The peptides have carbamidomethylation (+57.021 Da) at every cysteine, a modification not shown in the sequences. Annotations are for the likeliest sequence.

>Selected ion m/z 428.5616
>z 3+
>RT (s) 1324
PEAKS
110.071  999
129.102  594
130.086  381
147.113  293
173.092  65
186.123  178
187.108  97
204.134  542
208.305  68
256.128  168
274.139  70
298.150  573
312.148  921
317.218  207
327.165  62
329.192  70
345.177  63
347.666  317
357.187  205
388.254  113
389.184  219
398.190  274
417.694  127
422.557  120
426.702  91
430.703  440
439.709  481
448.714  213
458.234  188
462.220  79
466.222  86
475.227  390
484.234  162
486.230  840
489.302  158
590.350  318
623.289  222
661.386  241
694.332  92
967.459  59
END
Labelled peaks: 110.071 [imm(H)], 312.148 [b5^2], 486.230 [b4], 129.102 [y1-H2O], 204.134 [y2], 439.709 [b8-H2O^2], 475.227 [b9-H2O^2], 130.086 [y1-NH3], 590.350 [y6], 347.666 [b6^2], 147.113 [y1], 398.190 [b7^2], 661.386 [y7], 623.289 [b5], 389.184 [b7-H2O^2], 448.714 [b8^2], 317.218 [y3], 357.187 [b3], 458.234 [a4], 186.123 [y2-H2O], 256.128 [internal ATT-H2O], 484.234 [b9^2], 489.302 [y5], 422.557 [parent-H2O^3], 388.254 [y4], 187.108 [y2-NH3], 694.332 [b6], 329.192 [a3], 274.139 [internal ATT], 173.092 [internal AT], 345.177 [internal ATTA], 967.459 [b9]
Proposed peptides:
* RAEEHATTALGK	0.99
Elemental formula: C53H90N18O19 | Monoisotopic mass: 1282.6630 Da | Precursor error: +0.0 ppm | Bonds covered: 9 of 11 | Protein: 3-hydroxybutyryl-CoA dehydrogenase (RAM_46290, A0A9R0P7E9) | Taxon: Amycolatopsis mediterranei | Residues the ladder does not order: R1-E3

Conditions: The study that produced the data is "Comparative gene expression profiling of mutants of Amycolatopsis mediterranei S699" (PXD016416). The analysed material came from Amycolatopsis mediterranei S699. Recorded for this sample: material: cells. Proteins were digested with trypsin. MS used: Q Exactive.